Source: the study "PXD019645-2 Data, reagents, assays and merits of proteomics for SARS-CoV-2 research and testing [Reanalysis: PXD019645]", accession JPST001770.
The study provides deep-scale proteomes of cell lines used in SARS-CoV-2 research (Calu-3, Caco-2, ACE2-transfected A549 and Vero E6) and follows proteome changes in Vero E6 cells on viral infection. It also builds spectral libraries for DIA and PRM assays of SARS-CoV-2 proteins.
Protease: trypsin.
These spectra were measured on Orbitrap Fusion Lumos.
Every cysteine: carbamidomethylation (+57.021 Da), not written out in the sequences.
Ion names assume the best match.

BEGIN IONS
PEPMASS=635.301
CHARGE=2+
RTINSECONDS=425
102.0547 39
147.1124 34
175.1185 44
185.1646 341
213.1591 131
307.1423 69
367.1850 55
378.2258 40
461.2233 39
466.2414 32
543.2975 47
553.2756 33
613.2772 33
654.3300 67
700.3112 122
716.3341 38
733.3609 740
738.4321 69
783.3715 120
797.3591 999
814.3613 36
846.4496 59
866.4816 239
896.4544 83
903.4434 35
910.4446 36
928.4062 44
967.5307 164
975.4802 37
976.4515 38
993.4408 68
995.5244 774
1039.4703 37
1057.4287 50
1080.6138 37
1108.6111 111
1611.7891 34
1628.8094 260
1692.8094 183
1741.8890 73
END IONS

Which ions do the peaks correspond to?
102.0547 → imm(E)
147.1124 → y1+
185.1646 → a2+
213.1591 → b2+
307.1423 → y2+
553.2756 → y4+
700.3112 → y5+
814.3613 → y7+
928.4062 → y8+
993.4408 → y9-CH4SO+
1057.4287 → y9+

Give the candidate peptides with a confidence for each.
LVENGGM[Oxidation]FVCK (99%)

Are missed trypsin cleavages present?
Count: 0.

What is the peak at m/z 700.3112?
That's y5+ at m/z 700.3112, in other words the last 5 residues (MFVCK), charge 1+.

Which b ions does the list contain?
b2.